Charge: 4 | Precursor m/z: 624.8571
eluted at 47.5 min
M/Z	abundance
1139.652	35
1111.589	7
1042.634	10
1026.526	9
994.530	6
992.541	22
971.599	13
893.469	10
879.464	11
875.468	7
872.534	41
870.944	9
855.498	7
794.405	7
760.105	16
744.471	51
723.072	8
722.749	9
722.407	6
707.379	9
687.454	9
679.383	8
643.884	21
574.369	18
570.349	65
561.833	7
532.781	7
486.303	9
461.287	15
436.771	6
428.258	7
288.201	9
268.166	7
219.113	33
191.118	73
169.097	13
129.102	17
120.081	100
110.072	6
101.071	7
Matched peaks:
- 101.071: immonium Q
- 110.072: immonium H
- 120.081: immonium F
- 129.102: y1-H2O
- 169.097: internal-PA
- 191.118: a2
- 219.113: b2
- 268.166: internal-PAV
- 428.258: y8-NH3++
- 436.771: y8++
- 461.287: y4
- 486.303: y9++
- 561.833: y11-NH3++
- 570.349: y11++
- 574.369: y5
- 643.884: y12++
- 679.383: y19+++
- 687.454: y6
- 722.407: y20+++
- 744.471: y7
- 760.105: y21+++
- 855.498: y8-NH3
- 872.534: y8
- 971.599: y9
- 1042.634: y10
- 1111.589: b10
- 1139.652: y21++
Suggested sequence: AFLELDHVSVVFPAVQGLLSARK (confidence 99%)
PTMs: none; Calculated mass: 2495.3900 Da; Error: +3.7 ppm; Intensity explained: 83%; Cleavages seen: 13 of 22; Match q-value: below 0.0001; Stretches of unproven order: A1-F2, L5-V10, S20-K23

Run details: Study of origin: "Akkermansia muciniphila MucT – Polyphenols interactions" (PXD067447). The sample analysed here came from Akkermansia muciniphila ATCC BAA-835. Recorded for this sample: strain: MucT (ATCC BAA-835); material: cells; medium: basal medium; treatment: vehicle control; time: 12 h. Enzymatic digestion was performed using trypsin. Acquired on Orbitrap Exploris 480 with HCD.